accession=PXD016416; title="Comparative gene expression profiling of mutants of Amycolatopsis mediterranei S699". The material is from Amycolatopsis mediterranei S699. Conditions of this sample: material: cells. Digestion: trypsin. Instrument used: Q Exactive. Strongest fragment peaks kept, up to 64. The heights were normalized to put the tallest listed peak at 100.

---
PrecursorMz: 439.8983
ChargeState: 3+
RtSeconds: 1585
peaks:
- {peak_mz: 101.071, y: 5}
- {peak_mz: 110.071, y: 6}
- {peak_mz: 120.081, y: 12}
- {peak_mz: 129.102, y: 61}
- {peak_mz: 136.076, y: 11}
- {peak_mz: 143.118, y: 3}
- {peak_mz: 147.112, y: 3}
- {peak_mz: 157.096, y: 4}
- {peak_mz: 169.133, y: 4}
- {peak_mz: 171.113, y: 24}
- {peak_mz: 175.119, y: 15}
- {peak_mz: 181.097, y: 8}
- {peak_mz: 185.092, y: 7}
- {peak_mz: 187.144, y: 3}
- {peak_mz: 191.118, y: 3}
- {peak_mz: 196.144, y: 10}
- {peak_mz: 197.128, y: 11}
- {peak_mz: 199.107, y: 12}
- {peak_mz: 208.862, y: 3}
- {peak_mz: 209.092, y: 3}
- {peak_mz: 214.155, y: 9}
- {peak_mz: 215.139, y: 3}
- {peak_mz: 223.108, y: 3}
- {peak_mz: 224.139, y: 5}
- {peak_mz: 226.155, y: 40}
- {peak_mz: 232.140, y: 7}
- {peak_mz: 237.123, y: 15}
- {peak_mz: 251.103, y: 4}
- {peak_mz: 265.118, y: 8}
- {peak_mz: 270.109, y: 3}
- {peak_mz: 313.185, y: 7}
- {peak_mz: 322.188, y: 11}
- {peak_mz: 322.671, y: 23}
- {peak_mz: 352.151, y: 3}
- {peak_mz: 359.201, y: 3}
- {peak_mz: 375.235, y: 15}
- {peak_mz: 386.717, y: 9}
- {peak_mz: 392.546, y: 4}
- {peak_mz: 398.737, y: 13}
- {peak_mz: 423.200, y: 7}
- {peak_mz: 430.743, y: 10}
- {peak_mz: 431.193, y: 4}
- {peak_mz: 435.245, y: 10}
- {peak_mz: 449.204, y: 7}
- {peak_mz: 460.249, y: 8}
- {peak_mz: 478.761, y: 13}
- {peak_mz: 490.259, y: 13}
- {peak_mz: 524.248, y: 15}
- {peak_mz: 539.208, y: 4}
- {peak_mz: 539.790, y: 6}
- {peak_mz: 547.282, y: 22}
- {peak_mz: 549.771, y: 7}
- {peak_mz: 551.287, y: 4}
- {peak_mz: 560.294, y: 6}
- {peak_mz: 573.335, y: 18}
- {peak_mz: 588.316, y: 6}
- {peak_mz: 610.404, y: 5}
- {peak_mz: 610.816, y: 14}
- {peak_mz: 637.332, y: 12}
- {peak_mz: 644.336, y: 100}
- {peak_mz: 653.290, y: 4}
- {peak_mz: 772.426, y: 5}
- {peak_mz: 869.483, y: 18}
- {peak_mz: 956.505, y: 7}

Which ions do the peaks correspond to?
- 175.119: y1 +R
- 375.235: y3 +VT
- 490.259: y4 +D
- 547.282: y5 +G
- 644.336: y6 +P
- 322.671: y6^2
- 772.426: y7 +K
- 386.717: y7^2
- 869.483: y8 +P
- 435.245: y8^2
- 478.761: y9^2 +S
- 560.294: y10^2 +Y
- 610.816: y11^2 +T
- 199.107: b2 +PT
- 449.204: b4 +YS
- 237.123: y4-NH3^2
- 551.287: y10-H2O^2
- 181.097: b2-H2O
- 431.193: b4-H2O
- 171.113: a2
- 157.096: int(SP-CO)
- 185.092: int(SP)
- 223.108: int(YS-CO)
- 226.155: int(PK)
- 251.103: int(YS)
- 265.118: int(TY)
- 270.109: int(PGD)
- 313.185: int(SPK)
- 352.151: int(TYS)
- 136.076: Y immonium

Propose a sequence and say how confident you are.
PTYSPKPGDVTR
How sure: confident, 99%
Also possible: -